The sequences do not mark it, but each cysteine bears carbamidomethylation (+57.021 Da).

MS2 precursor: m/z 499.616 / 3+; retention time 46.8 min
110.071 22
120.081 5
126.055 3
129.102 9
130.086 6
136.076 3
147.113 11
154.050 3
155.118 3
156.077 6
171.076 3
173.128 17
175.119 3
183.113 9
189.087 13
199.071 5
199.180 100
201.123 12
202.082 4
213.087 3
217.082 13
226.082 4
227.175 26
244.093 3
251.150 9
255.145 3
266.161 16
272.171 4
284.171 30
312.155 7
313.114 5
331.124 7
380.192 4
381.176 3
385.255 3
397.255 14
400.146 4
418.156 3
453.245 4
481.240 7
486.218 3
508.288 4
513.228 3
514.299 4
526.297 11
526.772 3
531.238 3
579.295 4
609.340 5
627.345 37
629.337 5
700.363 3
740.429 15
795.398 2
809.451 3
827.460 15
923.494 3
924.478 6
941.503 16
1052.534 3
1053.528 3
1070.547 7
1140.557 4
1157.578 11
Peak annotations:
110.071	immonium H
129.102	y1-18
130.086	y1-17
147.113	y1
173.128	int LS-28
183.113	int LS-18
189.087	int SE-28
199.071	int SE-18
199.180	a2
201.123	int LS
202.082	int NS
217.082	int SE
226.082	int EN-18
227.175	b2
244.093	int EN
251.150	int LH
266.161	y2-18
284.171	y2
313.114	int SEN-18
331.124	int SEN
380.192	int ELH
397.255	y3
418.156	int SENS
481.240	int TELH
508.288	y4-18
526.297	y4
526.772	y9-18^2
579.295	y10^2
609.340	y5-18
627.345	y5
740.429	y6
809.451	y7-18
827.460	y7
923.494	y8-18
924.478	y8-17
941.503	y8
1052.534	y9-18
1053.528	y9-17
1070.547	y9
1140.557	y10-17
1157.578	y10
Possible identities:
* LILSENSLTELHK (0.99)
Modifications: none | Formula: C66H113N17O22 | Calculated monoisotopic mass: 1495.8246 Da | Matched intensity: 86% | Bond coverage: 11 of 12 | Order not shown by the fragments: none

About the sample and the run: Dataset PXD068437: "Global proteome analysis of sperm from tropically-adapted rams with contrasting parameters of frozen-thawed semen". Sample source (organism): Ovis aries. Washed sperm lysed in urea buffer, acetone-precipitated, reduced with DTT, alkylated with iodoacetamide, trypsin digested, C18 desalted; nano-UHPLC C18 with 170 min gradient, Q Exactive Plus, positive-mode DDA top-20 HCD, technical duplicates. Sample conditions: strain: hair sheep. Peptides were generated by digestion with trypsin. Data acquired on Q Exactive Plus.